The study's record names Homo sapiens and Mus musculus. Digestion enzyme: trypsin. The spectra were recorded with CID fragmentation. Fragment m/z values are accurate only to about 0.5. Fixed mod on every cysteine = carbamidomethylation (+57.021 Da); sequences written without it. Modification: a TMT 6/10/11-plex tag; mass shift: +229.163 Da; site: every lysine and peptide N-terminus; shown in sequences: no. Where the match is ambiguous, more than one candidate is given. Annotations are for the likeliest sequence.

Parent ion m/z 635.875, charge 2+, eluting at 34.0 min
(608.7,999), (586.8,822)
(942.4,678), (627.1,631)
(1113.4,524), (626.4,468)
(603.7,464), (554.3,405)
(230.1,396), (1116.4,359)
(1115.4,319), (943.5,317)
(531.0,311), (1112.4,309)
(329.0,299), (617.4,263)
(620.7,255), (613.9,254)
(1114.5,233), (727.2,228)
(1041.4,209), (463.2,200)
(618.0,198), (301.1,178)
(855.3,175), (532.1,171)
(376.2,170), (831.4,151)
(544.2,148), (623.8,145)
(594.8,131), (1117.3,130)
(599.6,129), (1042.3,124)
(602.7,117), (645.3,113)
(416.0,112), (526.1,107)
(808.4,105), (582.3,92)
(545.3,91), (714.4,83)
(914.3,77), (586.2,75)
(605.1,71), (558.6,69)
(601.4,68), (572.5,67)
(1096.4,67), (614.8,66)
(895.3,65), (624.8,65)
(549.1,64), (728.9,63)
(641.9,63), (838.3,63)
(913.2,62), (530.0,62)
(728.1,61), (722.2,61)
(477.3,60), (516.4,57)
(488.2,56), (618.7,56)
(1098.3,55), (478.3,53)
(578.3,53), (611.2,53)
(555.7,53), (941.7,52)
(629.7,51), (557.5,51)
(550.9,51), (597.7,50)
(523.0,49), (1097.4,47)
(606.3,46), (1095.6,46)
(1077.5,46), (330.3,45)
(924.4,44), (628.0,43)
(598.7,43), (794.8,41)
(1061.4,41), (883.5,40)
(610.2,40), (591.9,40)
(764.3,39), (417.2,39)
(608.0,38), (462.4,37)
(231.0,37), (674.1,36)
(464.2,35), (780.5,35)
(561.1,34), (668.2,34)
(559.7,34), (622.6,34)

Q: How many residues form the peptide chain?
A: The peptide has 7 residues.

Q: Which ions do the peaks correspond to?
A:
ion	m/z
y1 +K	376.2
y2 +S	463.2
y4 +TY	727.2
y5 +Q	855.3
y6 +S	942.4
b1 +V	329.0
b2 +S	416.0
b3 +Q	544.2
b4 +T	645.3
b5 +Y	808.4
b6 +S	895.3
y5-NH3	838.3
y6-H2O	924.4
b3-H2O	526.1
a1	301.1
parent-H2O²⁺	627.1
y2+i	464.2
y4+i	728.1
y6+i	943.5

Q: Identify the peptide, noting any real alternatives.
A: VSQTYSK (confidence 98%)

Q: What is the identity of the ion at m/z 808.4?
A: The ion observed at m/z 808.4 is b5. It represents the first 5 residues (VSQTY), charge 1+.

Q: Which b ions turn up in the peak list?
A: b1, b2, b3, b4, b5 and b6.